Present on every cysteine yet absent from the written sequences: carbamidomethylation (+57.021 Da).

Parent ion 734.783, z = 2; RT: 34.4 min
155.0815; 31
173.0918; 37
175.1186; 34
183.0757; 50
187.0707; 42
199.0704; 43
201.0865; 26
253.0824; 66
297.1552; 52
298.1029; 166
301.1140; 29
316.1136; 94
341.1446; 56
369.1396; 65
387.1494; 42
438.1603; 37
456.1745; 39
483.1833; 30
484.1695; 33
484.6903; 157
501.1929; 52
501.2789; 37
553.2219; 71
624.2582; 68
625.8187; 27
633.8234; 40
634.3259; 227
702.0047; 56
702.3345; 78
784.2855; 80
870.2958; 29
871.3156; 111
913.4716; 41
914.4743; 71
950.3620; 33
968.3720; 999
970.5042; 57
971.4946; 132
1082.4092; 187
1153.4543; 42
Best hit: EADANPSCASMCR, probability 0.99
Mods: only the fixed ones; Molecular formula: C54H89N19O23S3; Monoisotopic mass: 1467.5541 Da; Measured neutral mass: 1467.551 Da; Residues whose order the peaks leave open: E1-A2, S10-C12
Explained peaks: 175.1186 is y1 +R | 553.2219 is y4 +SMC | 624.2582 is y5 +A | 784.2855 is y6 +C | 871.3156 is y7 +S | 968.3720 is y8 +P | 484.6903 is y8++ | 1082.4092 is y9 +N | 1153.4543 is y10 +A | 201.0865 is b2 +EA | 316.1136 is b3 +D | 387.1494 is b4 +A | 501.1929 is b5 +N | 950.3620 is y8-H2O | 183.0757 is b2-H2O | 298.1029 is b3-H2O | 369.1396 is b4-H2O | 483.1833 is b5-H2O | 484.1695 is b5-NH3 | 173.0918 is a2 | 187.0707 is AD internal | 301.1140 is DAN internal

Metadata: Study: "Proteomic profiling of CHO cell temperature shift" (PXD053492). The sample under study is from Cricetulus griseus. The sample: strain: CHO-K1 (monoclonal antibody producing); material: cells; medium: SFM-II; treatment: 37 °C (no shift). Cleaved with trypsin. Fragment spectra were generated by HCD and measured on Orbitrap Eclipse.